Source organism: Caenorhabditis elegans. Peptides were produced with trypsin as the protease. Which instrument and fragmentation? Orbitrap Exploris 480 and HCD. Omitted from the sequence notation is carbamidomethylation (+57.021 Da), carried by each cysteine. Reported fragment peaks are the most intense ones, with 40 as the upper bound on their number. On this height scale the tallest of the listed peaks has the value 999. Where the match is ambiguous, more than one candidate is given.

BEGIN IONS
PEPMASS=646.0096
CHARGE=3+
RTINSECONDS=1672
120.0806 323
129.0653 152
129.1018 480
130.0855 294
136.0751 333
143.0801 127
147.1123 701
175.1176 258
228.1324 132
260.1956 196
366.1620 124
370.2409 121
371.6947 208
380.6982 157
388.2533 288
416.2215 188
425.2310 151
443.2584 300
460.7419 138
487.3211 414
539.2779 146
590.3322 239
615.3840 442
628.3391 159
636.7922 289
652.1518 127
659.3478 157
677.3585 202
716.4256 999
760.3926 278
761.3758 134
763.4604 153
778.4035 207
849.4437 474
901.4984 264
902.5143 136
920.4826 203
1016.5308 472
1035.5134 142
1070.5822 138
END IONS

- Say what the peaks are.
  147.11 (y1), 260.20 (y2), 388.25 (y3), 487.32 (y4), 615.38 (y5), 716.43 (y6), 901.50 (y8), 1016.53 (y9), 443.26 (b4), 590.33 (b5), 677.36 (b6), 778.40 (b7), 849.44 (b8), 920.48 (b9), 460.74 (b9++), 1035.51 (b10), 129.10 (y1-H2O), 130.09 (y1-NH3), 370.24 (y3-H2O), 659.35 (b6-H2O), 760.39 (b7-H2O), 761.38 (b7-NH3), 380.70 (b7-H2O++), 416.22 (b8-H2O++), 143.08 (AA internal), 228.13 (QV internal), 120.08 (imm F)

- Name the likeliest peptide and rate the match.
  1. KSQVFSTAADGQTQVQIK - 0.99

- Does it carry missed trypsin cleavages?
  The number of missed sites is 1: after K1.

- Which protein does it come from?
  Heat shock protein hsp-6 (hsp-6, P11141), residues 447 to 464.